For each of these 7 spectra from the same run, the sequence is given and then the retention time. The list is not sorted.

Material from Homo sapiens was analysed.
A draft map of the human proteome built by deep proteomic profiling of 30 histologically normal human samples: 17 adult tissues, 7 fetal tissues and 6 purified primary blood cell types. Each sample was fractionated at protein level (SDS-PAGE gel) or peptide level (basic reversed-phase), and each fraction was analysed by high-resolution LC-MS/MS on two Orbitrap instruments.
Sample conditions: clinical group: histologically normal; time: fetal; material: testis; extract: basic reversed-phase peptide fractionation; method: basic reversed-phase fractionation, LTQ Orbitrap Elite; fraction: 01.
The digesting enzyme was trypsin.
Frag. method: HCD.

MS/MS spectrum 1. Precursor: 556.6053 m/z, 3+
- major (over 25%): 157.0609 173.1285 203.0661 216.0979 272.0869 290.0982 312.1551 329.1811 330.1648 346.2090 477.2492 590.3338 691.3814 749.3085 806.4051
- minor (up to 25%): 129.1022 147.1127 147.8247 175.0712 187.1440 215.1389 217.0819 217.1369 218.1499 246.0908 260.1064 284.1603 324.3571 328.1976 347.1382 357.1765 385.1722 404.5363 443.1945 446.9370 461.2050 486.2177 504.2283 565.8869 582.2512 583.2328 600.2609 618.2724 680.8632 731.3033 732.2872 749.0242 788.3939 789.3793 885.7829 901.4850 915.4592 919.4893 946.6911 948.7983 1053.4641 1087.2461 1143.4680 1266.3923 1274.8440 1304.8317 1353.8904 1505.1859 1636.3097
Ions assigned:
mz,ion
147.1127,y1 +K
218.1499,y2 +A
346.2090,y3 +Q
477.2492,y4 +M
590.3338,y5 +L
691.3814,y6 +T
806.4051,y7 +D
919.4893,y8 +L
203.0661,b2 +SD
290.0982,b3 +S
504.2283,b5 +IT
618.2724,b6 +N
749.3085,b7 +M
129.1022,y1-H2O
328.1976,y3-H2O
329.1811,y3-NH3
788.3939,y7-H2O
789.3793,y7-NH3
901.4850,y8-H2O
272.0869,b3-H2O
385.1722,b4-H2O
486.2177,b5-H2O
600.2609,b6-H2O
731.3033,b7-H2O
732.2872,b7-NH3
175.0712,a2
187.1440,int(IT-CO)
215.1389,int(IT)
216.0979,int(TN)
217.0819,int(DT)
246.0908,int(NM)
260.1064,int(MQ)
312.1551,int(LDT-H2O)
330.1648,int(LDT)
347.1382,int(TNM)
461.2050,int(MLDT)
Proposed peptides:
  SDSITNMLDTLMQAK (confidence 0.99)
RT: 69.7 min

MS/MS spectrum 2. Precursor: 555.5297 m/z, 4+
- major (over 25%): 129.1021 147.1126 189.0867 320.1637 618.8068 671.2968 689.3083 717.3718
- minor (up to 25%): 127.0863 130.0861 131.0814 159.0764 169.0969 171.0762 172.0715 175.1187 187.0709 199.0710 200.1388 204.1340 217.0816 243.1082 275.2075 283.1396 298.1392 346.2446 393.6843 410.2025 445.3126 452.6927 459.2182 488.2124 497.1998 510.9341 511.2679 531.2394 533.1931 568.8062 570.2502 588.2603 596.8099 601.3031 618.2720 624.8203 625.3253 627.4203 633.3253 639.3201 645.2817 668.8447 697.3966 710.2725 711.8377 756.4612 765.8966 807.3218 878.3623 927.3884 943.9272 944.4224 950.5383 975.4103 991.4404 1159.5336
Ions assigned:
mz,ion
147.1126,y1 +K
275.2075,y2 +K
346.2446,y3 +A
627.4203,y6 +API
756.4612,y7 +E
950.5383,y9 +GH
568.8062,y11++ +GE
633.3253,y12++ +E
668.8447,y13++ +A
717.3718,y14++ +P
765.8966,y15++ +P
510.9341,y15+++
159.0764,b2 +AS
459.2182,b5 +GDK
588.2603,b6 +E
689.3083,b7 +T
393.6843,b8++ +P
129.1021,y1-H2O
130.0861,y1-NH3
570.2502,b6-H2O
671.2968,b7-H2O
131.0814,a2
169.0969,int(PA)
187.0709,int(EG)
200.1388,int(AK)
298.1392,int(PAE)
511.2679,y15+++ M+1
Proposed peptides:
  ASGDKETPPAEGEGHEAPIAKK (confidence 0.99)
RT: 12.8 min

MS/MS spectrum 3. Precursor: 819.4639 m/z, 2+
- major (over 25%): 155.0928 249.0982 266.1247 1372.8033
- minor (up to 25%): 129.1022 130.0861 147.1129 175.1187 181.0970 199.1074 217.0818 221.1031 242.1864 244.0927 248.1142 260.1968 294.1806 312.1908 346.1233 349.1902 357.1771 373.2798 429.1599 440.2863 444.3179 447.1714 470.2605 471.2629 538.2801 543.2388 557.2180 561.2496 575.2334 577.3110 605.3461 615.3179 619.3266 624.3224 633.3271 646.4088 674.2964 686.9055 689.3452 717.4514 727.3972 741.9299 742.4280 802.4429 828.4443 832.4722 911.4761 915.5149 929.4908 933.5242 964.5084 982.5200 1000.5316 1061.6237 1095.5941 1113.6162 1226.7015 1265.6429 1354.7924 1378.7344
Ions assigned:
mz,ion
147.1129,y1 +K
260.1968,y2 +I
373.2798,y3 +I
444.3179,y4 +A
646.4088,y6 +TT
717.4514,y7 +A
832.4722,y8 +D
933.5242,y9 +T
1061.6237,y10 +K
1372.8033,y13 +PTL
686.9055,y13++
266.1247,b2 +HQ
577.3110,b5 +PTL
1265.6429,b12
633.3271,b12++
1378.7344,b13 +I
129.1022,y1-H2O
130.0861,y1-NH3
242.1864,y2-H2O
915.5149,y9-H2O
1354.7924,y13-H2O
741.9299,y14-H2O++
742.4280,y14-NH3++
248.1142,b2-H2O
249.0982,b2-NH3
538.2801,b10-H2O++
624.3224,b12-H2O++
181.0970,int(PT-H2O)
199.1074,int(PT)
217.0818,int(TD)
294.1806,int(PTL-H2O)
312.1908,int(PTL)
440.2863,int(PTLK)
Proposed peptides:
  HQPTLKTDATTAIIK (confidence 0.99)
RT: 24.7 min

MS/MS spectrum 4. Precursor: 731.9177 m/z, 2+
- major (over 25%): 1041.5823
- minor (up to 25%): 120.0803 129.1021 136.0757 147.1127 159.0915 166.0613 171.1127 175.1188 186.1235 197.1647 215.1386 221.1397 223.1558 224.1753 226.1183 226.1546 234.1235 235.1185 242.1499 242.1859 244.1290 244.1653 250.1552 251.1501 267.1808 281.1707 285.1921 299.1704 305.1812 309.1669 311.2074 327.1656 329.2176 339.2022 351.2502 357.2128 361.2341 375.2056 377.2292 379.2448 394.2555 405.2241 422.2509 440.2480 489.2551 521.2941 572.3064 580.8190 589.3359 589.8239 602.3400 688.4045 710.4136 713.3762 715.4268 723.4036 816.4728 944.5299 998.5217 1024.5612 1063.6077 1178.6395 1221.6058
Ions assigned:
mz,ion
175.1188,y1 +R
489.2551,y4 +AGW
602.3400,y5 +I
715.4268,y6 +I
816.4728,y7 +T
944.5299,y8 +Q
1041.5823,y9 +P
521.2941,y9++
1178.6395,y10 +H
589.8239,y10++
285.1921,b2 +(carb)-KI
422.2509,b3 +H
1024.5612,y9-NH3
580.8190,y10-H2O++
267.1808,b2-H2O
405.2241,b3-NH3
394.2555,a3
723.4036,precursor-NH3++
215.1386,int(TI)
223.1558,int(IH-CO)
226.1183,int(PQ)
235.1185,int(HP)
242.1499,int(IAG)
251.1501,int(IH)
327.1656,int(PQT)
440.2480,int(PQTI)
159.0915,immonium W
Proposed peptides:
  (carb)-KIHPQTIIAGWR (confidence 0.99)
RT: 39.9 min

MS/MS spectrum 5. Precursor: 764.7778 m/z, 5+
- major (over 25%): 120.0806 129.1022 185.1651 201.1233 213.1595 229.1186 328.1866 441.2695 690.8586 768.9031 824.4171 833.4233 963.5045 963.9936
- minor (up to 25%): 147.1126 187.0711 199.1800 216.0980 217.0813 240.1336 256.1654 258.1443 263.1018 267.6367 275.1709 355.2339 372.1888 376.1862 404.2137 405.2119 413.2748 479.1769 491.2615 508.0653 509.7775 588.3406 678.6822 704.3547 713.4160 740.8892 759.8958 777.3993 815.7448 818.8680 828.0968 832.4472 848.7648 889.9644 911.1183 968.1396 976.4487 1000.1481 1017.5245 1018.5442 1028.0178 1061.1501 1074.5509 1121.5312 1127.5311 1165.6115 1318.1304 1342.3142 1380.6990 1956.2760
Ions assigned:
mz,ion
147.1126,y1 +K
275.1709,y2 +Q
404.2137,y3 +E
704.3547,y6 +GDK
832.4472,y7 +K
1018.5442,y9 +SV
509.7775,y9++
1165.6115,y10 +F
1380.6990,y12 +SQ
690.8586,y12++
768.9031,y14++ +GV
833.4233,y15++ +E
889.9644,y16++ +I
963.5045,y17++ +F
1028.0178,y18++ +E
777.3993,y20+++ +FK
815.7448,y21+++ +D
848.7648,y22+++ +V
213.1595,b2 +VI
328.1866,b3 +D
441.2695,b4 +I
588.3406,b5 +F
976.4487,b9
129.1022,y1-H2O
258.1443,y2-NH3
759.8958,y14-H2O++
824.4171,y15-H2O++
185.1651,a2
413.2748,a4
187.0711,int(GE)
201.1233,int(ID-CO)
216.0980,int(SQ)
217.0813,int(DT)
229.1186,int(ID)
263.1018,int(FD)
372.1888,int(GVSQ)
376.1862,int(DIF)
405.2119,int(FKE)
479.1769,int(FDTD)
120.0806,immonium F
Proposed peptides:
  VIDIFDTDGNGEVDFKEFIEGVSQFSVKGDKEQK (confidence 0.99)
RT: 69.6 min

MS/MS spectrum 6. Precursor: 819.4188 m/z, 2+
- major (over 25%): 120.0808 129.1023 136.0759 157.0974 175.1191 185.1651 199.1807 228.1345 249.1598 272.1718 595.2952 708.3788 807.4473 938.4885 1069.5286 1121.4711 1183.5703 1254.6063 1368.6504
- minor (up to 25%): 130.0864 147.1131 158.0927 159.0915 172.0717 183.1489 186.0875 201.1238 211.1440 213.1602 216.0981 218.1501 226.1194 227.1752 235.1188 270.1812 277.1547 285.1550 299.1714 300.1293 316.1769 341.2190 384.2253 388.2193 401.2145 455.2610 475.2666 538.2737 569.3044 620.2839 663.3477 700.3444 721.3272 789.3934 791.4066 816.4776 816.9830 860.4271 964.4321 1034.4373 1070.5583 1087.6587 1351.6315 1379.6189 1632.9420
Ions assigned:
mz,ion
175.1191,y1 +R
272.1718,y2 +P
401.2145,y3 +E
538.2737,y4 +H
595.2952,y5 +G
708.3788,y6 +L
807.4473,y7 +V
938.4885,y8 +M
1069.5286,y9 +M
1183.5703,y10 +N
1254.6063,y11 +A
1368.6504,y12 +N
157.0974,b1 +(carb)-L
270.1812,b2 +I
384.2253,b3 +N
455.2610,b4 +A
569.3044,b5 +N
700.3444,b6 +M
158.0927,y1-NH3
1351.6315,y12-NH3
129.1023,a1
185.1651,int(VL-CO)
186.0875,int(NA)
213.1602,int(VL)
228.1345,int(IN)
299.1714,int(INA)
300.1293,int(NAN)
Proposed peptides:
  (carb)-LINANMMVLGHEPR (confidence 0.99)
RT: 54.1 min

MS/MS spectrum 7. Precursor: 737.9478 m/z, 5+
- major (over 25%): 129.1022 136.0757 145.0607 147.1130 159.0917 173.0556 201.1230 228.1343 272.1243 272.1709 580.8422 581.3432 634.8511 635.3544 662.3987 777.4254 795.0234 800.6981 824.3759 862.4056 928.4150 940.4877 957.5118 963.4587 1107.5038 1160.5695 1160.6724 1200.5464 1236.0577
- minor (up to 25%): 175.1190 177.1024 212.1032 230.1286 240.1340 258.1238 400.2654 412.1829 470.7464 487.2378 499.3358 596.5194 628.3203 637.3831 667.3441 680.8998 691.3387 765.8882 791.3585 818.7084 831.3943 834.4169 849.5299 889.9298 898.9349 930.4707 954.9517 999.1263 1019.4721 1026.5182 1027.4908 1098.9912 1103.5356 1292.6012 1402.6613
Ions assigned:
mz,ion
175.1190,y1 +R
272.1709,y2 +P
400.2654,y3 +K
499.3358,y4 +V
662.3987,y5 +Y
777.4254,y6 +D
940.4877,y7 +Y
470.7464,y7++
1160.5695,y9 +GY
1402.6613,y11 +NQ
765.8882,y12++ +K
834.4169,y13++ +H
898.9349,y14++ +E
963.4587,y15++ +E
1027.4908,y16++ +Q
1107.5038,y17++ +C(cam)
1200.5464,y18++ +W
800.6981,y18+++
1236.0577,y19++ +A
824.3759,y19+++
1292.6012,y20++ +L
999.1263,y24+++
173.0556,b1 +(carb)-E
272.1243,b2 +V
691.3387,b5 +QKY
487.2378,b8++ +PNA
889.9298,y14-H2O++
954.9517,y15-NH3++
1098.9912,y17-NH3++
145.0607,a1
212.1032,int(PN)
228.1343,int(VQ)
230.1286,int(AW-CO)
258.1238,int(AW)
412.1829,int(PNAE)
136.0757,immonium Y
159.0917,immonium W
Proposed peptides:
  (carb)-EVQKYPNAELAWC(cam)QEEHKNQGYYDYVKPR (confidence 0.99)
RT: 39.9 min